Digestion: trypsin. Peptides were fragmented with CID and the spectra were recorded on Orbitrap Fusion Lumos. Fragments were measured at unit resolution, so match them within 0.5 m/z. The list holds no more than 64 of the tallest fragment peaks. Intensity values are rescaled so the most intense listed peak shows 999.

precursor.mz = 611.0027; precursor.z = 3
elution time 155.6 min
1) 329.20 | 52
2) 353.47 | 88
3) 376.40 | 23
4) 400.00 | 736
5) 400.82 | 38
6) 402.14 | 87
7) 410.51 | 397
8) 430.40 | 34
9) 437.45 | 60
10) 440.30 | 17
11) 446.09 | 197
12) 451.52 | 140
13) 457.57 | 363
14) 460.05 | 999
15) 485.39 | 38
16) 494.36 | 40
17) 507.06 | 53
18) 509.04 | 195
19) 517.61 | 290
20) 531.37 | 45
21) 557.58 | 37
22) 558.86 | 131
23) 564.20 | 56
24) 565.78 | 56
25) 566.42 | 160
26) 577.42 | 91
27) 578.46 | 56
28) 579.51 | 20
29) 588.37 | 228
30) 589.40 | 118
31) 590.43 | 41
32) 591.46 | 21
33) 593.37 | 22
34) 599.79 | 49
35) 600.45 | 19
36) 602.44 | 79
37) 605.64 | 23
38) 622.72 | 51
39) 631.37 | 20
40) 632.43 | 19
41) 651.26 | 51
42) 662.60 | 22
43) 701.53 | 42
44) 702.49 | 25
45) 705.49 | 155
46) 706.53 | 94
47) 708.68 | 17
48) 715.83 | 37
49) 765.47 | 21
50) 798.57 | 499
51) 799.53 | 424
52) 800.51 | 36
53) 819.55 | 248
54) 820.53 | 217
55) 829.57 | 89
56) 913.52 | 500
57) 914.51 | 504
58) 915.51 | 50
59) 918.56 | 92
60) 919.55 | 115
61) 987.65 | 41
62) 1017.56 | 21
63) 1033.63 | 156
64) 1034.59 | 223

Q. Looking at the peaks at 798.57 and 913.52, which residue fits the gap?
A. The step is 114.95; aspartate (D) has residue mass 115.03 and matches it.

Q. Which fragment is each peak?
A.
* 531.37 = y4
* 588.37 = y5
* 798.57 = y7
* 400.00 = y7²⁺
* 913.52 = y8
* 457.57 = y8²⁺
* 507.06 = y9²⁺
* 430.40 = b2
* 577.42 = b3
* 705.49 = b4
* 353.47 = b4²⁺
* 819.55 = b5
* 410.51 = b5²⁺
* 918.56 = b6
* 460.05 = b6²⁺
* 1033.63 = b7
* 517.61 = b7²⁺
* 589.40 = y5 13C

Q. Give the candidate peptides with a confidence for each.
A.
  (tmt)-LSFQNVDPLGENIR | 99%

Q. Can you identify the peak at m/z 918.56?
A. The annotation at m/z 918.56 is b6, which stands for the first 6 residues (LSFQNV), charge 1+.

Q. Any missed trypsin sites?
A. None were missed.

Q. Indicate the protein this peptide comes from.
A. Phosphatidylinositol 4-phosphate 3-kinase C2 domain-containing subunit beta (PIK3C2B, O00750), residues 1066 to 1079.

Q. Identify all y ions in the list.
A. y4, y5, y7, y8 and y9.